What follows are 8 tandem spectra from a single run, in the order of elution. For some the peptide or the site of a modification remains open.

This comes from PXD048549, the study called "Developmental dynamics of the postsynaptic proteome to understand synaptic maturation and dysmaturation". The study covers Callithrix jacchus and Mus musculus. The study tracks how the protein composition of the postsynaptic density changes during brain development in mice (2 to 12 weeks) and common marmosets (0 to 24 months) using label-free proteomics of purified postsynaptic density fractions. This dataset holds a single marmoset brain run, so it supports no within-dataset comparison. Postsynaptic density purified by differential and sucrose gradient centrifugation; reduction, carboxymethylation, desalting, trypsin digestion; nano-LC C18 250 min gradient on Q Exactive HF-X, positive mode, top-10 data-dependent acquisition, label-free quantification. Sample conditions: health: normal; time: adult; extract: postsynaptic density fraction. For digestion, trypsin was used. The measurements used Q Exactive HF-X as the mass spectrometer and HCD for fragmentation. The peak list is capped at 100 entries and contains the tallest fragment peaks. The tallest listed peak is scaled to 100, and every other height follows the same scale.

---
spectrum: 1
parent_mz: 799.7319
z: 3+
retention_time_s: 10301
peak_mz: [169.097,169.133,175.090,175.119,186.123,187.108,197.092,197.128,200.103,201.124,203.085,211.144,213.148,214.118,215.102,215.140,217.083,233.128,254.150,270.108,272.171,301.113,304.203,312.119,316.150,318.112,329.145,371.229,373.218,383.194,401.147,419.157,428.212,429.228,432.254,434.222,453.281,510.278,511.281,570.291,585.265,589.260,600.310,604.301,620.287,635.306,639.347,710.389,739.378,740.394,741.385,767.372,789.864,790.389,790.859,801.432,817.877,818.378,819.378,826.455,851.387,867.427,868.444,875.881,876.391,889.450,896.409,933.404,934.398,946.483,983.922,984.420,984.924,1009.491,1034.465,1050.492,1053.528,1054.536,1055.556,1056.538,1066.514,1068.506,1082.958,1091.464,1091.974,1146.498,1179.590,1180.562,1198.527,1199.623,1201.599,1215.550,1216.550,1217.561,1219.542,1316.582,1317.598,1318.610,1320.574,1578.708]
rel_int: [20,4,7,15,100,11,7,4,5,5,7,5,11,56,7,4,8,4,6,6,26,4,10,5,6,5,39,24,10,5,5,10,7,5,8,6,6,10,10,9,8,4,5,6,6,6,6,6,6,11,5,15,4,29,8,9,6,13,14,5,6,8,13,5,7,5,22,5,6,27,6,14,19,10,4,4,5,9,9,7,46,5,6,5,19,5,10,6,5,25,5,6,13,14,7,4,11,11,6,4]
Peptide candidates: {"MGQN(deam)GQEPVKQPGVGVGLADSEAK": "70%", "MGQ(deam)NGQEPVKQPGVGVGLADSEAK": "10%", "MGQNGQEPVKQPGVGVGLADSEAK with an M+1 precursor": "5%"}
Neutral mass: 2396.174 Da
Peak labels for the first candidate:
y2-NH3	201.124
y4	434.222
y13 2+	600.310
y6	620.287
y8	790.389
y17 2+	826.455
y9	889.450
y10	946.483
y13	1199.623

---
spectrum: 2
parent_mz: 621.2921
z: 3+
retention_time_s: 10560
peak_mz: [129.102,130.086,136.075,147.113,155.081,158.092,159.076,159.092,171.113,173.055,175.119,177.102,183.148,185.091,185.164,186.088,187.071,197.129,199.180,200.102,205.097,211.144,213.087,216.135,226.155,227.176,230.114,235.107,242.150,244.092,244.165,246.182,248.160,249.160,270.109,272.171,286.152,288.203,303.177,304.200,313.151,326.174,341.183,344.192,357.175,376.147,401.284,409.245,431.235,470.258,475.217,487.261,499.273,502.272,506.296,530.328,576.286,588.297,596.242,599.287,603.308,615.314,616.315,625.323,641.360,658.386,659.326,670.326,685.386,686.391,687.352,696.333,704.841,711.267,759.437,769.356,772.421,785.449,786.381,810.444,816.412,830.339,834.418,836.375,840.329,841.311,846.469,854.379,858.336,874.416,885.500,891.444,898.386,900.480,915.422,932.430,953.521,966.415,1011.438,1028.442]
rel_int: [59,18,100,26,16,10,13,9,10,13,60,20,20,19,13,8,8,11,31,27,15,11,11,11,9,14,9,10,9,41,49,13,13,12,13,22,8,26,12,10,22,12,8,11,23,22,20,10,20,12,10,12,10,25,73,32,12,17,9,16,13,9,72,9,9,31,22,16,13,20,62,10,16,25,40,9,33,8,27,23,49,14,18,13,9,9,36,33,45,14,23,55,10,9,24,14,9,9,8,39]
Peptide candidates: {"NTNHEDFIGFANAQQR": "99%"}
Modified residues: none
Elemental formula: C79H116N26O27
Intensity explained: 26%
Neutral mass: 1860.854 Da
Termini: one end was not made by the enzyme
Peak labels:
y1-NH3	158.092
y1	175.119
y2-NH3	286.152
y2	303.177
y3	431.235
y4	502.272
b5	596.242
y5-NH3	599.287
y5	616.315
y6-NH3	670.326
y6	687.352
b6	711.267
a7	830.339
y7	834.418
b7-H2O	840.329
b7-NH3	841.311
b7	858.336
y15 2+	874.416
y8	891.444
b9	1028.442

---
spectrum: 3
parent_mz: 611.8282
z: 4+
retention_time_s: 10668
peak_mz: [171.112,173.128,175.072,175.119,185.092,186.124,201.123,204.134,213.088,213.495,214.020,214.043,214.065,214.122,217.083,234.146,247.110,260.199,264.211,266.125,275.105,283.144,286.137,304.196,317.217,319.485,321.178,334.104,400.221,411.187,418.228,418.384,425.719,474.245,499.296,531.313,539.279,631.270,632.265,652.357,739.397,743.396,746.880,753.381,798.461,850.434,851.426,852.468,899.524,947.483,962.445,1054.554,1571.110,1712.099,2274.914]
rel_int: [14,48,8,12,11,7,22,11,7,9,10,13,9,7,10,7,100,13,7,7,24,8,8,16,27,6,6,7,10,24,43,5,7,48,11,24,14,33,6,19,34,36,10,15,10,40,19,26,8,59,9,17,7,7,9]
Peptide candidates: {"TVKPPTDLVSSSSATTKPDIPSSK with an M+1 precursor": "90%"}
Modified residues: none
Elemental formula: C105H179N27O39
Intensity explained: 29%
Neutral mass: 2443.284 Da (M+1 peak)
Peak labels:
a2	173.128
b2	201.123
y2	234.146
y3	321.178
y4-H2O	400.221
internal PPTD	411.187
y4	418.228
y5	531.313
b7	739.397
y7	743.396
y15 2+	746.880
b8	852.468

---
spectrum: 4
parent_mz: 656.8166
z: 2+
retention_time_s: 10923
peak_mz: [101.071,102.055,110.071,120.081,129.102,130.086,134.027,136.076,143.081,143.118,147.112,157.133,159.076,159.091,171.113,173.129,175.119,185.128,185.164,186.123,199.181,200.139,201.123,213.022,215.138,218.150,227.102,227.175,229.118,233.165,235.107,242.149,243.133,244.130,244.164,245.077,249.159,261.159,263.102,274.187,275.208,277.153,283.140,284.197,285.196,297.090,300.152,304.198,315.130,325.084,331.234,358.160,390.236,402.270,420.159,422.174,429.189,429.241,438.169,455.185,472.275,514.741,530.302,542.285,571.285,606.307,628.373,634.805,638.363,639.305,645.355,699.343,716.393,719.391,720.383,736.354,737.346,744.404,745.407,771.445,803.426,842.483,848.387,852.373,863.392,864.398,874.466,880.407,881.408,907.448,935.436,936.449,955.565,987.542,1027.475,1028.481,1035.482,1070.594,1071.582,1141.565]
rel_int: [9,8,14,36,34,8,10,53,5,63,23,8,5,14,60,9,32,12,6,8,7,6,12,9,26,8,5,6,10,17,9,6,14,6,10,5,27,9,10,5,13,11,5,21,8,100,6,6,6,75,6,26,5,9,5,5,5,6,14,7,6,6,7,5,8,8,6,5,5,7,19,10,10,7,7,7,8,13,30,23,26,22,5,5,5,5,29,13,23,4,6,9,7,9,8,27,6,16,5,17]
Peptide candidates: {"C(cm)YIASAGADALAK with an M+1 precursor": "99%"}
Modified residues: carboxymethylation on C1
Elemental formula: C56H90N14O20S
Intensity explained: 33%
Neutral mass: 1311.619 Da (M+1 peak)
Peak labels:
y1-H2O	129.102
y1-NH3	130.086
a1	134.027
immonium Y	136.076
y1	147.112
y2-H2O	200.139
y2-NH3	201.123
y2	218.150
a2	297.090
internal AGAD	315.130
b2	325.084
y3	331.234
y4	402.270
b3-H2O	420.159
b3	438.169
y7	645.355
y8	716.393
y9	803.426
y10	874.466
y11	987.542

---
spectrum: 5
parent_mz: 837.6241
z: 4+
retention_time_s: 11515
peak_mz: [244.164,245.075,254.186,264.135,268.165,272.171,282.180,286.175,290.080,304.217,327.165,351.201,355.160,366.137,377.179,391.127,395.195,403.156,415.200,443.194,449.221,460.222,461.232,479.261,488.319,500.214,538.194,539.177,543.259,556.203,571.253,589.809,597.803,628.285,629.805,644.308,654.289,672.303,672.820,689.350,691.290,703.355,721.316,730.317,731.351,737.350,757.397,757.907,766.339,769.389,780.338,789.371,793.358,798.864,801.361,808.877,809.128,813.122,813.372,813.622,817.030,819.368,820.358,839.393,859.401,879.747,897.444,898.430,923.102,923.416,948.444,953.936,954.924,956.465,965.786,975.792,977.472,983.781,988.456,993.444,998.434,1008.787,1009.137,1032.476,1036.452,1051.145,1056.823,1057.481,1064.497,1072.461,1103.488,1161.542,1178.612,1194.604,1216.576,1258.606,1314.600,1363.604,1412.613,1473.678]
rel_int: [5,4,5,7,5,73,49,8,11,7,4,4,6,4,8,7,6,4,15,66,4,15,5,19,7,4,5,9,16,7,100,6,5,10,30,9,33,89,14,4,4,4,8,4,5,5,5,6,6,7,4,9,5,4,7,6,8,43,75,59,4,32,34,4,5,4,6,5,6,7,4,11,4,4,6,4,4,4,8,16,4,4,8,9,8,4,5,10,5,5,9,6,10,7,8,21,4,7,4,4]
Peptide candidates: unknown
Neutral mass: 3346.467 Da

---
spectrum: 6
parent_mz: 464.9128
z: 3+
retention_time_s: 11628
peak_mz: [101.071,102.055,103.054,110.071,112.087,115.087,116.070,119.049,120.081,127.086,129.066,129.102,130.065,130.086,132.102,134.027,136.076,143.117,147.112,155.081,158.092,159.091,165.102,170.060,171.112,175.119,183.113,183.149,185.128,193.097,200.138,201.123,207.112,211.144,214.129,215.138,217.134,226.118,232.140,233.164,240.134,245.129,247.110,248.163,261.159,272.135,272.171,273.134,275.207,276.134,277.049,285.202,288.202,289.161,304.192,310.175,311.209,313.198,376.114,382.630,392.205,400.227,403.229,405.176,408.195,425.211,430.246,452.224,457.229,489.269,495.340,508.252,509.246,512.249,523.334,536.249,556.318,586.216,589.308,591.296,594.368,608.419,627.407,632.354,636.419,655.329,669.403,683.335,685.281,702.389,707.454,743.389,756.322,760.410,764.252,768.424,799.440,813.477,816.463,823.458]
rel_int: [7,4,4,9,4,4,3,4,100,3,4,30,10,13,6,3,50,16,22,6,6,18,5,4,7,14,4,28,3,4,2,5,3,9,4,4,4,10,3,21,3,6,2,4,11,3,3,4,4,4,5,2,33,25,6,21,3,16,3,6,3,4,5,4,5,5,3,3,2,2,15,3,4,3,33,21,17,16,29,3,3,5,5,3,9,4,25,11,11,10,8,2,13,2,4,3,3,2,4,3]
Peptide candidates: {"GRVPLLAVC(cm)DYK with an M+1 precursor": "90%"}
Modified residues: carboxymethylation on C9
Elemental formula: C62H102N16O18S
Intensity explained: 29%
Neutral mass: 1391.717 Da (M+1 peak)
Peak labels:
immonium R-NH3	112.087
y1-H2O	129.102
y1-NH3	130.086
immonium Y	136.076
y1	147.112
b2	214.129
a3	285.202
y2	310.175
b3	313.198
internal VC(cm)D	376.114
a5	495.340
b5	523.334
y4	586.216
a6	608.419
b6	636.419
y5	685.281
b7	707.454
y6	756.322

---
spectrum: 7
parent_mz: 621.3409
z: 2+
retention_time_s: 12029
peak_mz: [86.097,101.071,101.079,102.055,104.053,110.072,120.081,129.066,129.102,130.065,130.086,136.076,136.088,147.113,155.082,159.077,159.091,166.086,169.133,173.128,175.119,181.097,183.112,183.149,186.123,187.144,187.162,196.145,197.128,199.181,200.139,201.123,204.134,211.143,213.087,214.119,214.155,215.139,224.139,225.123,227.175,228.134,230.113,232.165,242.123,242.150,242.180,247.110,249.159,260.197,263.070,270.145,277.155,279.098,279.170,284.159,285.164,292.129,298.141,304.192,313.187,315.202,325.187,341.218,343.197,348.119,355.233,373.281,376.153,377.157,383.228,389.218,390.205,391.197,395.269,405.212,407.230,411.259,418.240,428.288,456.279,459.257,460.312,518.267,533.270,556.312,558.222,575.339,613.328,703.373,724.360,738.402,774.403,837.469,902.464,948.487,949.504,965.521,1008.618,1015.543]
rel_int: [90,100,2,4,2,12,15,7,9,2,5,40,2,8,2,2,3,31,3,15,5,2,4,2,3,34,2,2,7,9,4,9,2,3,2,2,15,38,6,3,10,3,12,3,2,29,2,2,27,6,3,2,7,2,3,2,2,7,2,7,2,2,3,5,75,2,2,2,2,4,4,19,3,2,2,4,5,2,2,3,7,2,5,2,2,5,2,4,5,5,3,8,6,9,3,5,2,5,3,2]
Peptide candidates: {"IYQVYDSILK": "98%"}
Modified residues: none
Elemental formula: C59H92N12O17
Intensity explained: 39%
Neutral mass: 1240.667 Da
Termini: one end was not made by the enzyme
Peak labels:
immonium L/I	86.097
immonium Q	101.071
y1-H2O	129.102
y1-NH3	130.086
immonium Y	136.076
y1	147.113
a2	249.159
y2	260.197
b2	277.155
y5-H2O 2+	279.170
y3	373.281
internal YQV	391.197
b3	405.212
y4	460.312
y5	575.339
y6	738.402
y7	837.469
y8	965.521

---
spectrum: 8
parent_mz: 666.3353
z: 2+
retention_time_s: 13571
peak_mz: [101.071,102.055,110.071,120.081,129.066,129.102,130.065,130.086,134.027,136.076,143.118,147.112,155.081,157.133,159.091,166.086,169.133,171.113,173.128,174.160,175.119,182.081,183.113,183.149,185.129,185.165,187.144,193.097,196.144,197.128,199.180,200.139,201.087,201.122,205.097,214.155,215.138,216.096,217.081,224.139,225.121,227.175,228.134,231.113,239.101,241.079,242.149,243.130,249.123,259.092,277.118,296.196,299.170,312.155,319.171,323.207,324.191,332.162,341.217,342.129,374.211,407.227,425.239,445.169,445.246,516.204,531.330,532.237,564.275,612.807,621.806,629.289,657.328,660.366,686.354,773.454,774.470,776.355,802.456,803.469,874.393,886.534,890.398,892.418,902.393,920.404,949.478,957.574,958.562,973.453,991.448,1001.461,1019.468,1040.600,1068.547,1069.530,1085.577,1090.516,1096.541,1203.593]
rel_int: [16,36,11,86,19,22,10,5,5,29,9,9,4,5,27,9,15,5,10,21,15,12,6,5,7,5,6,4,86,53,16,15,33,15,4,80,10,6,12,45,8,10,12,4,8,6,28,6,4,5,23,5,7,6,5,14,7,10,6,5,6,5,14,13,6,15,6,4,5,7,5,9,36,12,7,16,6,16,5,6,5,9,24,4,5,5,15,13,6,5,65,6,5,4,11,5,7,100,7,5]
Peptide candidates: {"QIVTNFLAGFEA with a sodium ion in place of a proton (+21.982 Da); the site is not settled": "90%"}
Neutral mass: 1330.656 Da
Peak labels:
a1	101.071
immonium F	120.081
internal AG	129.066
internal LA-CO	157.133
internal VT-CO	173.128
internal VT-H2O	183.113
internal LA	185.129
internal VT	201.122
internal GF	205.097
a2	214.155
internal TN	216.096
b2-H2O	224.139
b2-NH3	225.121
y2	241.079
b2	242.149
b3-H2O	323.207
b3-NH3	324.191
b3	341.217
b4-NH3	425.239
y4	445.169
y5	516.204
y6	629.289
precursor-H2O 2+	657.328
b6-NH3	686.354
y7	776.355
y8	890.398
y9	991.448
y10	1090.516
y11	1203.593